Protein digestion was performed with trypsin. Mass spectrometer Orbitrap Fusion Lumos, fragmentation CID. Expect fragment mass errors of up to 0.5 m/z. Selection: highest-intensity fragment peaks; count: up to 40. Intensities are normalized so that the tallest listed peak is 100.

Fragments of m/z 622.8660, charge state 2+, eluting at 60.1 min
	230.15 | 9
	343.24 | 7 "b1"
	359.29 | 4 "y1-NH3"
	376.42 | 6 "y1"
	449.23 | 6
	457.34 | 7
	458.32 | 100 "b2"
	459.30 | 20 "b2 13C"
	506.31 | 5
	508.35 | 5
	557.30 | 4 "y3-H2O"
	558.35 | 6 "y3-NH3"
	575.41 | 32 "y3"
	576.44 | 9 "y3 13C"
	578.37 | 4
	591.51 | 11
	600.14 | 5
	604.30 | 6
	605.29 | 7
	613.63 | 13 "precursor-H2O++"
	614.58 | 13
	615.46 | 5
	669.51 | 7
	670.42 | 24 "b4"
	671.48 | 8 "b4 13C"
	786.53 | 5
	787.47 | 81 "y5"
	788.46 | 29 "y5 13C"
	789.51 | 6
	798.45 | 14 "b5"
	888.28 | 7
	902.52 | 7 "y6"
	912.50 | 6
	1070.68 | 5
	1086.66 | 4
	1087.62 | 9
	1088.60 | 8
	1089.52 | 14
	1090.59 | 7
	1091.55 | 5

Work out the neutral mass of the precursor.
The value is 1243.717 Da, the product of (m/z − 1.00728) and 2.

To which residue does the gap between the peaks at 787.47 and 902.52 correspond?
Difference 115.05, in line with aspartate (D) (residue mass 115.03).

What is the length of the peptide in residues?
Residues: 7.

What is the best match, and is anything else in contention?
[TMT6plex]-LDPDQAK[TMT6plex]
ID confidence: near certain, 99%

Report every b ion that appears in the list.
b1, b2, b4 and b5.

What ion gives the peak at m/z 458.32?
That's b2 at m/z 458.32, in other words the first 2 residues (LD), charge 1+.

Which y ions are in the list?
y1, y3, y5 and y6.

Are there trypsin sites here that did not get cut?
It has none.